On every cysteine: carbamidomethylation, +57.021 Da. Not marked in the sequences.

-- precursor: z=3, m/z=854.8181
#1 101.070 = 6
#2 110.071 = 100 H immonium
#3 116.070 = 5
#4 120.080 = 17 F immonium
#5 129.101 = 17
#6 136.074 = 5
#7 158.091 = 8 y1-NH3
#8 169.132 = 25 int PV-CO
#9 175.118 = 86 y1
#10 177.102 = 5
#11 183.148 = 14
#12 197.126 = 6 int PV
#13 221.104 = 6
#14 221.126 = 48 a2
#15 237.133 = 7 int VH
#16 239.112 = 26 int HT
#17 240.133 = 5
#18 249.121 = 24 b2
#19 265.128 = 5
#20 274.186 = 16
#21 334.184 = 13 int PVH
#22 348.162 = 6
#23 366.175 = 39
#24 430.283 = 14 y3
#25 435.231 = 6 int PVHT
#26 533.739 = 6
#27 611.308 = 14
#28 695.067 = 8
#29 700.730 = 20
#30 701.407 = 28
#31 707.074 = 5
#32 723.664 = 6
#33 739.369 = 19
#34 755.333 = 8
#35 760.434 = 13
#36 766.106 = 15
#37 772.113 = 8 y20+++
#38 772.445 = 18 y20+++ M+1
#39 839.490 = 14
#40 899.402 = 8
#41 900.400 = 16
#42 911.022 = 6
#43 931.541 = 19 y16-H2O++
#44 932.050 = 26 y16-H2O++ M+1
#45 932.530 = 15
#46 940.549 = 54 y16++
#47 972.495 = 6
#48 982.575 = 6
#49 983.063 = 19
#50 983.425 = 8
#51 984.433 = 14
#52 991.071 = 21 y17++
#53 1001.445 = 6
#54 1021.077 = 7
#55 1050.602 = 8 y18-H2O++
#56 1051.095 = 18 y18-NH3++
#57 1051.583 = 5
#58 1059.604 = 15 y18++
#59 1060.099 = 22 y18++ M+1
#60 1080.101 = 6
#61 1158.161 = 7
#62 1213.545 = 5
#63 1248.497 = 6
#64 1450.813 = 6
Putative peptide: TFPVHTPIVEKIELVTRGDVRR, probable
Modifications: none; Molecular formula: C115H192N34O32; Monoisotopic mass: 2561.4442 Da; Mass error: -4.6 ppm; Matched intensity: 58%; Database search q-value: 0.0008; Organism: Streptomyces coelicolor; Neutral mass: 2561.432 Da; Residues whose order the peaks leave open: T1-F2, P3-V4, P7-D19, V20-R21
Apparently also in the isolation window: DIHPEYVETQVSCTCGASFTTR, 3+, precursor 853.38. Ions: 366.175 is b3 | 611.308 is y5 | 739.369 is y7 | 755.333 is b6 | 899.402 is y8

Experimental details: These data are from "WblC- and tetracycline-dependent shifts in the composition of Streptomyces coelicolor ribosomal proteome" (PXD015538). Sample organism: Streptomyces coelicolor A3(2). Conditions of this sample: strain: A3(2); material: 70S ribosome fraction; genotype: wild type; treatment: untreated. Enzymatic digestion was performed using trypsin. Acquisition: HCD on Q Exactive.